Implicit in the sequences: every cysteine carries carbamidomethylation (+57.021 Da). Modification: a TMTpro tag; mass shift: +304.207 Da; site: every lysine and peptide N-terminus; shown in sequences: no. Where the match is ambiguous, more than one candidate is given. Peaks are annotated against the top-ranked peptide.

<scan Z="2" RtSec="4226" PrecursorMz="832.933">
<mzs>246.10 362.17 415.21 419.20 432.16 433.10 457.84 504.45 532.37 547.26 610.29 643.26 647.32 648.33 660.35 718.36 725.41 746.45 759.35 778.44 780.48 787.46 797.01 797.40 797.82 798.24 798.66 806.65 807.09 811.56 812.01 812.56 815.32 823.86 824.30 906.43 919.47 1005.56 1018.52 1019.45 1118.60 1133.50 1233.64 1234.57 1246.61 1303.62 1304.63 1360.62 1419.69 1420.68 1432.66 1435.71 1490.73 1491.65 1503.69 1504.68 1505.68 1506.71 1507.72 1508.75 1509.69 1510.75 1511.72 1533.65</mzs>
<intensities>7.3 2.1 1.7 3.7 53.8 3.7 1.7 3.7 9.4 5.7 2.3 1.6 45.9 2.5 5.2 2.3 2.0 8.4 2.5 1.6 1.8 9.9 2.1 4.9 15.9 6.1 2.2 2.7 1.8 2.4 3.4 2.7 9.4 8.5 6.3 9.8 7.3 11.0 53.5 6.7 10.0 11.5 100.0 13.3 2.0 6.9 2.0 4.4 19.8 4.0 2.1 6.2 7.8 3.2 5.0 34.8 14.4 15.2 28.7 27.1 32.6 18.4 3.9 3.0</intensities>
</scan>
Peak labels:
246.10 → y2
362.17 → b1
415.21 → y4-NH3
419.20 → b2
432.16 → y4
433.10 → y4 13C
504.45 → a3
532.37 → b3
547.26 → y5
643.26 → y6-NH3
647.32 → b4
648.33 → b4 13C
660.35 → y6
718.36 → a5
746.45 → b5
759.35 → y7
823.86 → parent-H2O^2
906.43 → b6
919.47 → y8
1005.56 → b7
1018.52 → y9
1019.45 → y9 13C
1118.60 → b8
1133.50 → y10
1233.64 → b9
1234.57 → b9 13C
1246.61 → y11
1303.62 → y12
1304.63 → y12 13C
1419.69 → b11
1420.68 → b11 13C
1490.73 → b12
1491.65 → b12 13C
Potential peptides:
1. GGIDVCVLDGEAR	0.99
Modified residues: only the fixed ones
Intensity explained: 61%
Backbone bonds with an ion: 11 of 12
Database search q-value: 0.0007
From protein: Putative two-component system response regulator (KY5_2137, A0A291Q6N4)
Protein's organism: Streptomyces formicae

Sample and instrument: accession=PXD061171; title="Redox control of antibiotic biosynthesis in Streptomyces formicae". The sample material stems from Streptomyces formicae. Experimental condition: material: whole-cell biomass; medium: SFM agar; time: 5 days growth. Digested with trypsin. The fragmentation method was CID, and the measurements were made on Orbitrap Eclipse. MS2 resolution: low (0.5 m/z tolerance).